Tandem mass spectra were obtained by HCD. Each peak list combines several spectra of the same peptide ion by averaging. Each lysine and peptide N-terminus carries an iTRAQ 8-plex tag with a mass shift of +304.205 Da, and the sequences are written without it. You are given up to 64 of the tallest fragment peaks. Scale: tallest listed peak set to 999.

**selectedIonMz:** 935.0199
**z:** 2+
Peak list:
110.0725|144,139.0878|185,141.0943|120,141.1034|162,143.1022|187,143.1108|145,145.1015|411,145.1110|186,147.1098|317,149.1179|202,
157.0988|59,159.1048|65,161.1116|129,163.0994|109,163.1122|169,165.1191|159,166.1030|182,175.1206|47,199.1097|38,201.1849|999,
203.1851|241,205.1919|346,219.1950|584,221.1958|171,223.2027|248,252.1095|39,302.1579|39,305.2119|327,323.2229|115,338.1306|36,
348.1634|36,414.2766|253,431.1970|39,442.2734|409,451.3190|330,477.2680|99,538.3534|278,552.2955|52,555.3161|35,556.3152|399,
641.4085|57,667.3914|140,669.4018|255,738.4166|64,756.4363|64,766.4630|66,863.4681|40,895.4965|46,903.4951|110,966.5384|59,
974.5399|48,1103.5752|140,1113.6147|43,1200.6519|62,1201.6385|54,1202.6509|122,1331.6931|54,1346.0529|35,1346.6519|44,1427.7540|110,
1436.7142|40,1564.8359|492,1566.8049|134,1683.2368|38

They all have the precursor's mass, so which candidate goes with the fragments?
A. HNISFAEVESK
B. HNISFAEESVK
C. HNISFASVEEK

A fits best.

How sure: very high, 99%
Peak assignments:
| m/z | ion |
|---|---|
| 110.07 | imm. H |
| 305.21 | intact tag |
| 414.28 | a1 |
| 442.27 | b1 |
| 451.32 | y1 |
| 538.35 | y2 |
| 552.30 | b7++ |
| 556.32 | b2 |
| 641.41 | a3 |
| 667.39 | y3 |
| 669.40 | b3 |
| 738.42 | b4-H2O |
| 756.44 | b4 |
| 766.46 | y4 |
| 895.50 | y5 |
| 903.50 | b5 |
| 966.54 | y6 |
| 974.54 | b6 |
| 1103.58 | b7 |
| 1113.61 | y7 |
| 1200.65 | y8 |
| 1201.64 | y8 isotope |
| 1202.65 | b8 |
| 1331.69 | b9 |
| 1427.75 | y10 |